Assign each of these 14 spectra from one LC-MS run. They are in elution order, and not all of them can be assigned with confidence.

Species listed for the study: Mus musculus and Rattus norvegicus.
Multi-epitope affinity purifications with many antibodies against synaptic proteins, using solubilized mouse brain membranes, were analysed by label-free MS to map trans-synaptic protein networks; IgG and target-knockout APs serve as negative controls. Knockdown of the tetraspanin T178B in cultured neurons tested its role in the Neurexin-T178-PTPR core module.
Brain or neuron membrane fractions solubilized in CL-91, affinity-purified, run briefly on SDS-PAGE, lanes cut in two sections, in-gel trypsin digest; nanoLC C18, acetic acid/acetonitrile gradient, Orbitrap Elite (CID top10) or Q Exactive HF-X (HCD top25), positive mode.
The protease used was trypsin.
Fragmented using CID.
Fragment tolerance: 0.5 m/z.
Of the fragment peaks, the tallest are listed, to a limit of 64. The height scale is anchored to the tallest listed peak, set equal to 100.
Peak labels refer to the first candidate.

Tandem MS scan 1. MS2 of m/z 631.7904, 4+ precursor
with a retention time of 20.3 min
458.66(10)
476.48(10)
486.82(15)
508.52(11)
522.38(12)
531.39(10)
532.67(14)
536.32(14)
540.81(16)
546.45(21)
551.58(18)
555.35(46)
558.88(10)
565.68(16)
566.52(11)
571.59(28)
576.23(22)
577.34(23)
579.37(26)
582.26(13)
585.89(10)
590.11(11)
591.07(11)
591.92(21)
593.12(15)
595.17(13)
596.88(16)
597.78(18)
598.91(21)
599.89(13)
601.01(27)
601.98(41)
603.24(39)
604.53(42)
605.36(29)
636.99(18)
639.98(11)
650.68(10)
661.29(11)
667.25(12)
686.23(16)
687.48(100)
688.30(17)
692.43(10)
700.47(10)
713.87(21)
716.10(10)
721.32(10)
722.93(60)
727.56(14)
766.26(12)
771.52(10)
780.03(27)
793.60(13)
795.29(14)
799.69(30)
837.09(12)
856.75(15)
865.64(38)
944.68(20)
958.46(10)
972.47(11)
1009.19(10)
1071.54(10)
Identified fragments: 540.81 b10++, 555.35 y10++, 576.23 b11++, 636.99 y11++, 686.23 y6, 687.48 y12++, 722.93 y13++, 780.03 y14++, 795.29 b7, 799.69 y22+++, 837.09 y15++, 865.64 y16++, 944.68 y18++, 972.47 y9, 1009.19 y19++
Candidate peptides:
  KTDYESAGNNATYHGTKGEHTSR, probability 99%
Mods: none
Error: -2.0 ppm
Share of listed intensity explained: 36%
Backbone bonds with an ion: 12 of 22
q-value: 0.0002
From protein: Catenin delta-2 (Ctnnd2, O35927)
Measured neutral mass: 2523.132 Da

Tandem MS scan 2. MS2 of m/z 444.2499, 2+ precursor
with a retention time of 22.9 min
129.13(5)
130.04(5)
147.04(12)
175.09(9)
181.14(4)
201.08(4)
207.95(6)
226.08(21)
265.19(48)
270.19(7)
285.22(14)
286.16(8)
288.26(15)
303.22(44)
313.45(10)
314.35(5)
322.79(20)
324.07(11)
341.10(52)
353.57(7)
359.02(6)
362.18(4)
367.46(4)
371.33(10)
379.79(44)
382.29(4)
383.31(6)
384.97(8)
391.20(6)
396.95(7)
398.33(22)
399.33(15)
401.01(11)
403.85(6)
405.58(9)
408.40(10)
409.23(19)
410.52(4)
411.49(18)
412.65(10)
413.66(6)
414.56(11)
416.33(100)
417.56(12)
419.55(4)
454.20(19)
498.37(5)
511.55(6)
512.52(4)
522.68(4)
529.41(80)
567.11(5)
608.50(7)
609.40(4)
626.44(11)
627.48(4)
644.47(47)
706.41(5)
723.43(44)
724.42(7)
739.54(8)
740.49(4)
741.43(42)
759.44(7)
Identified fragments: 129.13 y1-H2O, 130.04 y1-NH3, 147.04 y1, 226.08 b2-H2O, 265.19 y4++, 285.22 y2-H2O, 303.22 y2, 322.79 y5++, 341.10 b3-H2O, 379.79 y6++, 398.33 y3-H2O, 416.33 y3, 454.20 b4-H2O, 529.41 y4, 626.44 y5-H2O, 644.47 y5, 723.43 b6-H2O, 741.43 b6
Candidate peptides:
  ENDLLRK, probability 99%
Mods: none
Error: -2.2 ppm
Share of listed intensity explained: 65%
Backbone bonds with an ion: 6 of 6
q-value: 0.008
Measured neutral mass: 886.485 Da

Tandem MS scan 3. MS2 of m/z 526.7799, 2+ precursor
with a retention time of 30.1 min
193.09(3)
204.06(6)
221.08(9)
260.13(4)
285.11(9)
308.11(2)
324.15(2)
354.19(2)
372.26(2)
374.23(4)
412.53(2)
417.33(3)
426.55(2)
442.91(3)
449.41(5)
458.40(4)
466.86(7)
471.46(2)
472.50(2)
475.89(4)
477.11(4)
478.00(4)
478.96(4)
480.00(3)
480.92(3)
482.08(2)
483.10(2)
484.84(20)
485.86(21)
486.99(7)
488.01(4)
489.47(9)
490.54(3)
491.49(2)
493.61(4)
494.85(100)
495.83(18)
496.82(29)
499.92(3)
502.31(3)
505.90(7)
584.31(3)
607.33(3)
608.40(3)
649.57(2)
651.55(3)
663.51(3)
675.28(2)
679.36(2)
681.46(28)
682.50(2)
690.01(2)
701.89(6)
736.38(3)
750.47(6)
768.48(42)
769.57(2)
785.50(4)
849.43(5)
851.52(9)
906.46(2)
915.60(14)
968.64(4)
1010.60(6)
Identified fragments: 204.06 y2, 285.11 b2, 354.19 b3-H2O, 372.26 b3, 374.23 y4, 584.31 y6, 679.36 b6, 681.46 y7, 682.50 y7 iso1, 736.38 b7, 750.47 y8-H2O, 768.48 y8, 769.57 y8 iso1, 849.43 b8, 906.46 b9, 915.60 y9
Candidate peptides:
  HM(+15.99)SPPLGLGK, probability 99%
Mods: oxidation on M2
Error: -3.0 ppm
Share of listed intensity explained: 27%
Backbone bonds with an ion: 8 of 9
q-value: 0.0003
Measured neutral mass: 1051.545 Da

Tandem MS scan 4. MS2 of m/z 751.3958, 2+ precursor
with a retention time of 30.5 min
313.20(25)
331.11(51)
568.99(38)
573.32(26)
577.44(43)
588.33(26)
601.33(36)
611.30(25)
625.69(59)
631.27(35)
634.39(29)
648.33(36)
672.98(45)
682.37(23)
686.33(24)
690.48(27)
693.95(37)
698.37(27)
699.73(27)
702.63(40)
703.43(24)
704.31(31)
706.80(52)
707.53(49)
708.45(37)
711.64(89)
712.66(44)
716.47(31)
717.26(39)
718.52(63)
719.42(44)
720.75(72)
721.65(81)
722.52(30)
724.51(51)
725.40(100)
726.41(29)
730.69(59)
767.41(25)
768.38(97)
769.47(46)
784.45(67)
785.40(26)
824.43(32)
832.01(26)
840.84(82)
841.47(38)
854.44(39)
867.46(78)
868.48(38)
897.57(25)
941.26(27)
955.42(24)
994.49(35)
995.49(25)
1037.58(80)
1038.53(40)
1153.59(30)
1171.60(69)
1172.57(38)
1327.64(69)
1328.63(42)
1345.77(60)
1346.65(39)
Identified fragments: 313.20 y2-H2O, 331.11 y2, 577.44 y10++, 634.39 y11++, 648.33 y5, 717.26 b7, 767.41 y6-H2O, 854.44 b8, 955.42 b9, 1153.59 y10, 1171.60 b11, 1172.57 b11 iso1, 1327.64 b12, 1328.63 b12 iso1
Candidate peptides:
  FSNVGLVHTSERR, probability 99%
Mods: none
Error: -1.8 ppm
Share of listed intensity explained: 20%
Backbone bonds with an ion: 7 of 12
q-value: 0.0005
Measured neutral mass: 1500.777 Da

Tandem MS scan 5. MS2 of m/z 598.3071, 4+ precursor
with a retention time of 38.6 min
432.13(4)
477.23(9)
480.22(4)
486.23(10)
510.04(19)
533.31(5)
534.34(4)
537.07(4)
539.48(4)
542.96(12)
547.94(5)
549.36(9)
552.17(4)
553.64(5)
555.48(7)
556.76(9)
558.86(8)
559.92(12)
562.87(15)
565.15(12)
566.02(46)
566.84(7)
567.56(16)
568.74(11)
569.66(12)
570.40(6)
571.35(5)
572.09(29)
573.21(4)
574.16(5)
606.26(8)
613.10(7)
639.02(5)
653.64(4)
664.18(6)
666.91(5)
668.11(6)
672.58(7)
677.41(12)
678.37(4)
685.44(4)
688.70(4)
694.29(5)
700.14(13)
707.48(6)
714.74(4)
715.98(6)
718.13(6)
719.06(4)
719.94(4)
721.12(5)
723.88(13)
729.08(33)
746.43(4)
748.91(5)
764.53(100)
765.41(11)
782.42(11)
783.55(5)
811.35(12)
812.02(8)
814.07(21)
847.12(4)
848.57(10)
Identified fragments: 477.23 y5, 606.26 y6, 677.41 y7, 678.37 y7 iso1, 729.08 b14++, 764.53 y8 or b15++, 814.07 b16++, 848.57 b17-H2O++ or a8
Candidate peptides:
  RHSDVALPHTEAAAAVSAETTAGK, probability 90%
Mods: none
Error: +0.3 ppm
Share of listed intensity explained: 30%
Backbone bonds with an ion: 5 of 23
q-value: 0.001
Measured neutral mass: 2389.199 Da

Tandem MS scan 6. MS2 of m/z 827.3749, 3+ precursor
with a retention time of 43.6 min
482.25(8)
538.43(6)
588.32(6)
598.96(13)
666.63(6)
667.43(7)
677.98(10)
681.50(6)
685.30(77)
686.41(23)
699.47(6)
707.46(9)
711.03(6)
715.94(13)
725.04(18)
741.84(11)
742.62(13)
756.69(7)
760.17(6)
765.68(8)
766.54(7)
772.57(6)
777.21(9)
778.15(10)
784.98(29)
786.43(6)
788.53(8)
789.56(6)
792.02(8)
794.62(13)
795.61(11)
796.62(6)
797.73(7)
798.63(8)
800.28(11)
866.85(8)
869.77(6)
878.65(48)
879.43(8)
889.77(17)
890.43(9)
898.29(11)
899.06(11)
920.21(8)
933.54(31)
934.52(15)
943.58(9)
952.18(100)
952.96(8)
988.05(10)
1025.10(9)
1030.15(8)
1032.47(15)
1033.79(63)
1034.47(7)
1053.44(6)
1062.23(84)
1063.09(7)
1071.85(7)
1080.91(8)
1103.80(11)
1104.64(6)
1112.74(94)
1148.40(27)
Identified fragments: 588.32 y6, 685.30 y7, 686.41 y7 iso1, 715.94 b14-H2O++, 725.04 b14++ or b7, 878.65 y17++, 898.29 b17++, 933.54 y9, 934.52 y9 iso1, 952.18 y18++, 1032.47 y10, 1033.79 y19++, 1062.23 y20++, 1112.74 y21++, 1148.40 y22++
Candidate peptides:
  ANATGYFSGNDHNVVTM(+15.99)PPTADGK, probability 90%
Mods: oxidation on M17
Error: -1.8 ppm
Share of listed intensity explained: 59%
Backbone bonds with an ion: 10 of 23
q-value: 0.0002
From protein: Rho GTPase-activating protein 32 (Arhgap32, Q811P8)
Measured neutral mass: 2479.103 Da

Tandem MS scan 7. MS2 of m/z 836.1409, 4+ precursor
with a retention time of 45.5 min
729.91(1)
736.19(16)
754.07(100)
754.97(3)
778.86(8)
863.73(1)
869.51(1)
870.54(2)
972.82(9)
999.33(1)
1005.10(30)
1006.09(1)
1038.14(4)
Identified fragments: 736.19 b7-H2O or b13++, 754.07 b7, 754.97 b7 iso1, 972.82 y24+++, 1005.10 y25+++, 1038.14 y26+++
Candidate peptides:
  TEVPPDDEPAYC(+57.02)PRPVYQYKPYQSSQAR, probability 60%
Measured neutral mass: 3340.534 Da

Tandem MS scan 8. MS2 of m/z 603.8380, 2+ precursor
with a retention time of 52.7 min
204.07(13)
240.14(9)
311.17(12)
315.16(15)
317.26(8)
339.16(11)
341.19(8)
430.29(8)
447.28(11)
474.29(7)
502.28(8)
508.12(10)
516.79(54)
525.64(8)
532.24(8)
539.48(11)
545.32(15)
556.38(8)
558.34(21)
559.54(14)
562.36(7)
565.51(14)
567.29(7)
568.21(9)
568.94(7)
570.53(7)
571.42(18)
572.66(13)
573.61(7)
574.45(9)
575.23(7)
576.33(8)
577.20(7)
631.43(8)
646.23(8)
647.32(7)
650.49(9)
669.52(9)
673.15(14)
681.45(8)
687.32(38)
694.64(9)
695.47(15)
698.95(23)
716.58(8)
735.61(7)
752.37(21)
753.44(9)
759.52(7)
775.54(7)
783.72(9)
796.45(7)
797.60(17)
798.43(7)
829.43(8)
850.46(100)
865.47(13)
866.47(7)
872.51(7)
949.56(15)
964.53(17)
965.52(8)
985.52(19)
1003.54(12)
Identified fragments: 204.07 y2, 240.14 b3-H2O, 317.26 y3, 339.16 b4-H2O, 430.29 y4, 502.28 b5-H2O, 516.79 y9-H2O++, 558.34 y5, 687.32 y6, 850.46 y7, 872.51 b8-H2O, 949.56 y8, 985.52 b9-H2O, 1003.54 b9
Candidate peptides:
  VGTVYEQLIGK, probability 99%
Mods: none
Error: -3.4 ppm
Share of listed intensity explained: 39%
Backbone bonds with an ion: 7 of 10
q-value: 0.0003
Measured neutral mass: 1205.661 Da

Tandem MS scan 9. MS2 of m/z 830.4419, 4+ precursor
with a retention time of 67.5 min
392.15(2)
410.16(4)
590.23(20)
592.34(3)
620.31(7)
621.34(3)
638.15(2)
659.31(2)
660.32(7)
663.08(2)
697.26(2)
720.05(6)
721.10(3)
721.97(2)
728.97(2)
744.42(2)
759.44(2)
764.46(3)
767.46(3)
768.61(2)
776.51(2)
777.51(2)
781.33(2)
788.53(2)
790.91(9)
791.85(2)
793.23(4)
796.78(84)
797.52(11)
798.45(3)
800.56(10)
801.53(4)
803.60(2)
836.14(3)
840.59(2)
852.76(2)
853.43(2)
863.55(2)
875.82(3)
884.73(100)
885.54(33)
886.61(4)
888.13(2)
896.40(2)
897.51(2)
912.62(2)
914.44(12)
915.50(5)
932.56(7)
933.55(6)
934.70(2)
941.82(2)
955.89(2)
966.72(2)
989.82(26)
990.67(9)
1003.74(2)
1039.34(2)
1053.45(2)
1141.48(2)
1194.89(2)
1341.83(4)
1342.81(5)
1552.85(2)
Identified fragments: 590.23 y16+++, 660.32 y18+++, 767.46 b15-H2O++, 790.91 y22-NH3+++ or y22-H2O+++, 796.78 y22+++, 800.56 y14++, 836.14 y15++, 884.73 y16++, 914.44 b9-H2O, 915.50 b9-H2O iso1, 932.56 b9, 989.82 y18++, 1341.83 b13
Candidate peptides:
  VLGSVEFSLPPSQPLPAGTSPIHTSLLDM(+15.99)RR, probability 90%
Mods: oxidation on M29
Error: -1.7 ppm
Share of listed intensity explained: 63%
Backbone bonds with an ion: 5 of 30
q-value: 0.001
Measured neutral mass: 3317.738 Da

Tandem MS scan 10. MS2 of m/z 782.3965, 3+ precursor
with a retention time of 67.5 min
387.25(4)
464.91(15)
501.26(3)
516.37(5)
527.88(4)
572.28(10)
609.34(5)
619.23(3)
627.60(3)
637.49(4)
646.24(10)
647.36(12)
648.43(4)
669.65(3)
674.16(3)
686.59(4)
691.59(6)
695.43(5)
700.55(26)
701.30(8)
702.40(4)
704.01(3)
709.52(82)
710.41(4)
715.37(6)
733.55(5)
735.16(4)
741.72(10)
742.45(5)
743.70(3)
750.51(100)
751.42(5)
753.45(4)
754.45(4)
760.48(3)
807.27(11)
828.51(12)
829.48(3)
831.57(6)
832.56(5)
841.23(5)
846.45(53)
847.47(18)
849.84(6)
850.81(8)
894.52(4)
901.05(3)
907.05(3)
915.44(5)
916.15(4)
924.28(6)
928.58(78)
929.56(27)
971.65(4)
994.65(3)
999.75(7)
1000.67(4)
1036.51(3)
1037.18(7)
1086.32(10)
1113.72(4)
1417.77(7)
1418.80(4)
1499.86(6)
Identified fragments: 387.25 y3, 464.91 y8++, 516.37 y4, 637.49 y11++, 646.24 b7, 647.36 y5, 648.43 y5 iso1, 674.16 b13++, 700.55 b14-H2O++, 709.52 b14++, 715.37 b8-H2O, 733.55 b8, 741.72 y13-H2O++, 742.45 y6-H2O, 750.51 y13++, 760.48 y6, 807.27 y14++, 828.51 b9-H2O, 829.48 b9-H2O iso1, 831.57 y7, 846.45 b9, 847.47 b9 iso1, 928.58 y8, 929.56 y8 iso1, 999.75 y9, 1000.67 y9 iso1, 1036.51 b20++, 1086.32 b21++, 1113.72 y10, 1417.77 b14, 1418.80 b14 iso1, 1499.86 y13
Candidate peptides:
  HGTGPPVSLPEC(+57.02)NAPALMELVR, probability 99%
Mods: carbamidomethylation on C12
Error: +0.4 ppm
Share of listed intensity explained: 78%
Backbone bonds with an ion: 14 of 21
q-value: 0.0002
From protein: Angiomotin-like protein 1 (Amotl1, Q9D4H4)
Measured neutral mass: 2344.168 Da

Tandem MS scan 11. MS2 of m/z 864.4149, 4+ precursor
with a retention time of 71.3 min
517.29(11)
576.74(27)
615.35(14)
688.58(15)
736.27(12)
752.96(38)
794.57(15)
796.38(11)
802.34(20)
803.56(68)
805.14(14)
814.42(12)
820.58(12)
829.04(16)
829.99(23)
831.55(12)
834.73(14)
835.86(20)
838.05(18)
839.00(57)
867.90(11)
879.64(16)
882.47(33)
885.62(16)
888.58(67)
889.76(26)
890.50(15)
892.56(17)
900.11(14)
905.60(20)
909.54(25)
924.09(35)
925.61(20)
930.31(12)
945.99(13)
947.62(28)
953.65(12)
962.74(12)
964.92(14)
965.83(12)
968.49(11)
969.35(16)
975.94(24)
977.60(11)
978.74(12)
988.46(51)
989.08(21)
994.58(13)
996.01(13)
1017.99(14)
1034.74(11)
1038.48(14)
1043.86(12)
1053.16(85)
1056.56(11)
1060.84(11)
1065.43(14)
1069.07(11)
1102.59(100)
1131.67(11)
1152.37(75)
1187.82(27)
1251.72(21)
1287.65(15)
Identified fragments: 615.35 b6, 752.96 y14++, 803.56 y15++, 839.00 y16++, 882.47 b9, 888.58 y17++, 924.09 y18++, 925.61 b19++, 953.65 b10, 975.94 b20++, 988.46 y19++, 1053.16 y20++, 1102.59 y21++, 1152.37 y22++, 1187.82 y23++, 1251.72 b13 or y24++
Candidate peptides:
  AQSAQEPAVAQAVVEEAVATEAEEEEEGAKQAGK, probability 90%
Mods: none
Error: -2.3 ppm
Share of listed intensity explained: 50%
Backbone bonds with an ion: 13 of 33
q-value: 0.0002
From protein: IQ motif and SEC7 domain-containing protein 3 (Iqsec3, Q3TES0)
Measured neutral mass: 3453.630 Da

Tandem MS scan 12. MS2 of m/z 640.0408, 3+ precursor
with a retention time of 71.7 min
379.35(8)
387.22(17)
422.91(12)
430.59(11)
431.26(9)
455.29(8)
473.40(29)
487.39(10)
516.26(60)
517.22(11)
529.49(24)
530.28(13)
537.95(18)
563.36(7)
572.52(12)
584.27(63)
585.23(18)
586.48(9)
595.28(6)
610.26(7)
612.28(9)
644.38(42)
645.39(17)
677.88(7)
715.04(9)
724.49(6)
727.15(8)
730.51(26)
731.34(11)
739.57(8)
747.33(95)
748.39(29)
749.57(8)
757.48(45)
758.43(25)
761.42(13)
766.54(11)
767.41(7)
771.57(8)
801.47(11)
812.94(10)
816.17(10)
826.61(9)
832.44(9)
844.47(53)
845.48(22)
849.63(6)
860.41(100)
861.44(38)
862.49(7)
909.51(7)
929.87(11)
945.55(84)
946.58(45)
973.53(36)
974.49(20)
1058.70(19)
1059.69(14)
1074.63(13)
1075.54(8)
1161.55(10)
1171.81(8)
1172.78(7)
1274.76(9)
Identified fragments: 379.35 y6++, 387.22 y3, 422.91 y7++, 455.29 b4, 473.40 y8++, 487.39 b8++, 516.26 y4, 517.22 y4 iso1, 537.95 b9++, 584.27 b5, 585.23 b5 iso1, 586.48 y10++, 644.38 y5, 645.39 y5 iso1, 747.33 b6, 748.39 b6 iso1, 757.48 y6, 758.43 y6 iso1, 766.54 b13++, 816.17 b14++, 832.44 a7, 844.47 y7, 845.48 y7 iso1, 860.41 b7, 861.44 b7 iso1, 945.55 y8, 946.58 y8 iso1, 973.53 b8, 974.49 b8 iso1, 1058.70 y9, 1059.69 y9 iso1, 1074.63 b9, 1075.54 b9 iso1, 1161.55 b10, 1171.81 y10, 1172.78 y10 iso1, 1274.76 b11
Candidate peptides:
  RAVQEYIITSIKEVLR, probability 99%
Mods: none
Error: -2.2 ppm
Share of listed intensity explained: 79%
Backbone bonds with an ion: 11 of 15
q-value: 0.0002
Measured neutral mass: 1917.101 Da

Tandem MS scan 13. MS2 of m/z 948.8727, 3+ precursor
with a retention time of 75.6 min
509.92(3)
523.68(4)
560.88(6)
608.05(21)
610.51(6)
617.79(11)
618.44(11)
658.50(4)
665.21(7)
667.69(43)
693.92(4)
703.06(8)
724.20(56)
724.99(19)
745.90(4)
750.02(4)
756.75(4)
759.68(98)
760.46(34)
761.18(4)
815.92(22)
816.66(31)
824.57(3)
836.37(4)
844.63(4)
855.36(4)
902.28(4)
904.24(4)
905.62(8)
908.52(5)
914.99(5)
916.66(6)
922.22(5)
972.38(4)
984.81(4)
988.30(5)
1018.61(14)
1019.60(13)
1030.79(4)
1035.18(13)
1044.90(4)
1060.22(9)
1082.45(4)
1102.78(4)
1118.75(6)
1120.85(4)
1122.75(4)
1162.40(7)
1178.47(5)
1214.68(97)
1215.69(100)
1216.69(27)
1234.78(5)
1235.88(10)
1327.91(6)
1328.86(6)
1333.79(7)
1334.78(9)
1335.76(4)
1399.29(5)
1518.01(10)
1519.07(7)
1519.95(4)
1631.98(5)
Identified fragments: 509.92 y9++, 608.05 y11++, 610.51 y5, 617.79 b12++, 658.50 b13-H2O++, 667.69 b13++, 724.20 b14++, 756.75 y14++, 759.68 b15++, 815.92 b16++, 1018.61 y9, 1214.68 y11, 1234.78 b12, 1327.91 y12, 1328.86 y12 iso1, 1333.79 b13, 1518.01 b15, 1519.07 b15 iso1
Candidate peptides:
  IFGSIC(+57.02)SLSGVLVIALPVPVIVSNFSR, probability 90%
Mods: carbamidomethylation on C6
Error: -0.7 ppm
Share of listed intensity explained: 49%
Backbone bonds with an ion: 7 of 26
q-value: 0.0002
Measured neutral mass: 2843.596 Da

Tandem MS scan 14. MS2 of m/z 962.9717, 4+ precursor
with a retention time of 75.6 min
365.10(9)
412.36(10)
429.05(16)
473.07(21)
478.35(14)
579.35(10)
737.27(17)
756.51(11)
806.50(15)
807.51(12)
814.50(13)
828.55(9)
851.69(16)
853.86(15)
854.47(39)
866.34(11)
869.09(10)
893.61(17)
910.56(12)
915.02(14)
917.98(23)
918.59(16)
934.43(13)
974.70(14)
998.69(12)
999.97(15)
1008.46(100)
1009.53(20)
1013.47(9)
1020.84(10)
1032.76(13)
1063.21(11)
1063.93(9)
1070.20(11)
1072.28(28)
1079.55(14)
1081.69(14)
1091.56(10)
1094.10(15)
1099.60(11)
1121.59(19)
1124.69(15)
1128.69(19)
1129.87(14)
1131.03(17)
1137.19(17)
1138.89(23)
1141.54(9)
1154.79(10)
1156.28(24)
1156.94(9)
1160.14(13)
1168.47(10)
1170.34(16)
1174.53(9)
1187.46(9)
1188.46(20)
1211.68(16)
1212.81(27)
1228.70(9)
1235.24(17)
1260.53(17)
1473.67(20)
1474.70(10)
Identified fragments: 365.10 y3, 429.05 b5, 478.35 y4, 579.35 y5, 737.27 b9-H2O, 806.50 y7, 853.86 y15++, 917.98 y16++, 974.70 y17++, 1008.46 y9, 1009.53 y9 iso1, 1121.59 y10, 1174.53 y21++, 1188.46 b13
Candidate peptides:
  GTGNVPASAC(+57.02)SSVAQDADNVLQPIM(+15.99)DLLDSNLTLFAK, probability 90%
Mods: carbamidomethylation on C10 and oxidation on M25
Error: -0.8 ppm
Share of listed intensity explained: 29%
Backbone bonds with an ion: 12 of 36
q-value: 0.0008
Measured neutral mass: 3847.858 Da